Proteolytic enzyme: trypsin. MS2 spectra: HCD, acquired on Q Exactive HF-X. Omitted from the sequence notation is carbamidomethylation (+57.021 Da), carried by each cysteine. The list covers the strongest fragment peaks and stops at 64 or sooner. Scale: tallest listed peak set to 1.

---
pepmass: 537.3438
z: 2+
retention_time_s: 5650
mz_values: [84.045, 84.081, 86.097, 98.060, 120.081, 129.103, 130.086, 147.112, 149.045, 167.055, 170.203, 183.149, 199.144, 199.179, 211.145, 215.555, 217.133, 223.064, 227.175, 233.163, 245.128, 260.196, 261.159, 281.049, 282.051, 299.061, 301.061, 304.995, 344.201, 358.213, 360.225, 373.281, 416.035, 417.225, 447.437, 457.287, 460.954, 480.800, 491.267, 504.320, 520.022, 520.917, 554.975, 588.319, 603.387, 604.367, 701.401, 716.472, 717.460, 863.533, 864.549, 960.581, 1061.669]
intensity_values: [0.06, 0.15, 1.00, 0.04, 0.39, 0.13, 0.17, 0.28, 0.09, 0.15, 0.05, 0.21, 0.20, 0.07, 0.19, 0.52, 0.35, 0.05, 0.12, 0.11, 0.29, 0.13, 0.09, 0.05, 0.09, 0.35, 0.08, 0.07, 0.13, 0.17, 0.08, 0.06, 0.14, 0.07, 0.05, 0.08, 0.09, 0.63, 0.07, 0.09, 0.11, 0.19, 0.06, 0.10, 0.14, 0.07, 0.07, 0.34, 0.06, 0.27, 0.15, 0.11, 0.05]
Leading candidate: LPFLVMIIK, very strong, 99%
Modified residues: none | Chemical formula: C54H92N10O10S | Theoretical neutral mass: 1072.6719 Da | Precursor error: +1.1 ppm | Explained intensity: 68% | Bonds covered: 8 of 8
Ion assignments: 147.112 (y1) | 260.196 (y2) | 373.281 (y3) | 504.320 (y4) | 603.387 (y5) | 716.472 (y6) | 863.533 (y7) | 960.581 (y8) | 480.800 (y8²⁺) | 211.145 (b2) | 358.213 (b3) | 701.401 (b6) | 129.103 (y1-H2O) | 130.086 (y1-NH3) | 183.149 (a2) | 199.179 (int II-CO) | 217.133 (int PF-CO) | 227.175 (int II) | 233.163 (int FL-CO) | 245.128 (int PF) | 261.159 (int FL) | 344.201 (int LVM) | 360.225 (int FLV) | 457.287 (int LVMI) | 491.267 (int FLVM) | 588.319 (int PFLVM) | 84.081 (K-NH3 immonium) | 86.097 (L/I immonium) | 120.081 (F immonium)